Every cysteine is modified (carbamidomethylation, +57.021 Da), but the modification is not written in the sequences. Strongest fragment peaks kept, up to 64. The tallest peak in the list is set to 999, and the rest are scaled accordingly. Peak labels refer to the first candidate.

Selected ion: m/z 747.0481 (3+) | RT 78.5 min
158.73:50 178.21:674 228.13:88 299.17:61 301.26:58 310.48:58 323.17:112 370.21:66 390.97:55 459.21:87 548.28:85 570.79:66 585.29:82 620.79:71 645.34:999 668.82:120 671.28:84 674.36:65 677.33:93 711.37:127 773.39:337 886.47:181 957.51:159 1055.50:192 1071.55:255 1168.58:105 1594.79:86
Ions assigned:
ion	m/z
y4	548.28
y5	645.34
y5 2+	323.17
y6	773.39
y7	886.47
y8	957.51
y9	1071.55
b3	459.21
b5	671.28
b8	1055.50
b9	1168.58
b11 2+	677.33
b13	1594.79
b11-NH3 2+	668.82
internal LN	228.13
internal ALN	299.17
internal AALN	370.21
Candidate sequences: {"(ac)-MERPDK(gg)AALNALQPPEFR": "very high"}
PTMs: acetylation on the N-terminus and a diglycine remnant of ubiquitin on K6
Chemical formula: C97H155N29O30S
Monoisotopic mass: 2238.1215 Da
Precursor error: +0.4 ppm
Matched intensity: 70%
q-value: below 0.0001
From protein: Vacuolar ATPase assembly integral membrane protein VMA21 (VMA21, Q3ZAQ7)
Residues: 1-18
Organism: Homo sapiens
Measured neutral mass: 2238.122 Da

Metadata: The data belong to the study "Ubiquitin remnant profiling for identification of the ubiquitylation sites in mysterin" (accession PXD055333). Sample source (organism): Homo sapiens. The sample: strain: HEK293T; material: cells; genotype: mysterin RING finger and RZ finger mutant (H4014N/H4509A) overexpression; extract: K-ε-GG ubiquitin remnant peptide enrichment. Digestion: trypsin. MS instrument: Orbitrap Fusion Lumos | fragmentation: HCD.